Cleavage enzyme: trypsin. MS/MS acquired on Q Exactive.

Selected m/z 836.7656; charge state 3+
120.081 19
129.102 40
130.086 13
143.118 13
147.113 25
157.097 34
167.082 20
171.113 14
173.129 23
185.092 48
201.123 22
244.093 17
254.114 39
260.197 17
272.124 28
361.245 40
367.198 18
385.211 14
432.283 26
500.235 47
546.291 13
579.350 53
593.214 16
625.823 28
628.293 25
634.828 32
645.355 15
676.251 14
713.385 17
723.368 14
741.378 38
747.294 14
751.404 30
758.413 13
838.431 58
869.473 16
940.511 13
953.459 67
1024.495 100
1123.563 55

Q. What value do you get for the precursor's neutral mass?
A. 2507.275 Da, calculated as (m/z − 1.00728) × 3.

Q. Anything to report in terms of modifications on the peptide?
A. Nope.

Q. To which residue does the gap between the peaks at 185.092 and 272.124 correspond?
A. The step is 87.032; serine (S) has residue mass 87.032 and matches it.

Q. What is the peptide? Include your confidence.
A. {"PSSLDQLKASGTTVVADSGDFATIK": 0.99}

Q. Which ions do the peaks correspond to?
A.
y1 147.113
y2 260.197
y3 361.245
y4 432.283
y5 579.350
y7 751.404
y8 838.431
y9 953.459
y10 1024.495
y11 1123.563
b2 185.092
b3 272.124
b4 385.211
b5 500.235
b6 628.293
b7 741.378
b8 869.473
b9 940.511
y1-H2O 129.102
y1-NH3 130.086
b2-H2O 167.082
b3-H2O 254.114
b4-H2O 367.198
b7-H2O 723.368
b13-H2O++ 634.828
a2 157.097
a7 713.385
int(VA-CO) 143.118
int(VA) 171.113
int(SL-CO) 173.129
int(SL) 201.123
int(DQ) 244.093
imm(F) 120.081